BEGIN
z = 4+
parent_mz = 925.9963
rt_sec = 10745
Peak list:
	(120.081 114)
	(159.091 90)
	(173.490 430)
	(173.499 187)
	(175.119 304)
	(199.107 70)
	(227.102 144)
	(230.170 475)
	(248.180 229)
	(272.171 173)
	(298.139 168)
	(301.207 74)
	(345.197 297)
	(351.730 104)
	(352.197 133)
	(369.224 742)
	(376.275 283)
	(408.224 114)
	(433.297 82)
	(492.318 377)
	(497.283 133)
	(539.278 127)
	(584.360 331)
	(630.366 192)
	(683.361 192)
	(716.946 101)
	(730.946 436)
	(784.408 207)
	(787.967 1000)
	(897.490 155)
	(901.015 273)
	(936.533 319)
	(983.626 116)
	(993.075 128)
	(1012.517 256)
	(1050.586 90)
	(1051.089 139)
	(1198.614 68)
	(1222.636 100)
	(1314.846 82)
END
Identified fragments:
  175.12 y1 +R
  272.17 y2 +P
  369.22 y3 +P
  497.28 y4 +Q
  683.36 y5 +W
  784.41 y6 +T
  897.49 y7 +L
  1012.52 y8 +D
  1198.61 y10 +SV
  345.20 b1 +(tmt)-D
  983.63 b5
  492.32 b5++
  584.36 b7++ +PS
  730.95 b10++ +PPV
  787.97 b11++ +N
  901.02 b13++ +PE
  936.53 b14++ +A
  993.08 b15++ +I
  1050.59 b16++ +D
  352.20 y3-NH3
  199.11 int(PE-CO)
  227.10 int(PE)
  298.14 int(PEA)
  408.22 int(PPVN)
  159.09 imm W
  230.17 whole tag
  1051.09 b16++ 13C
Ranked matches:
- (tmt)-DPIAK(tmt)PSPPVNPEAIDTTSNSVDLTWQPPR, 99%
Monoisotopic mass: 3699.9514 Da
Mass error: +1.3 ppm
Intensity explained: 77%
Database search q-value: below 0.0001
Neutral mass: 3699.956 Da
Stretches of unproven order: P2-K5, P6-S7, P8-V10, P12-E13, T17-N20, S21-V22

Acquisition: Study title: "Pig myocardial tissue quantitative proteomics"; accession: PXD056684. This sample is of Sus scrofa domesticus origin. Sample details: strain: Large White; material: myocardial tissue. The protease here was trypsin. Which instrument and fragmentation? Orbitrap Fusion and HCD.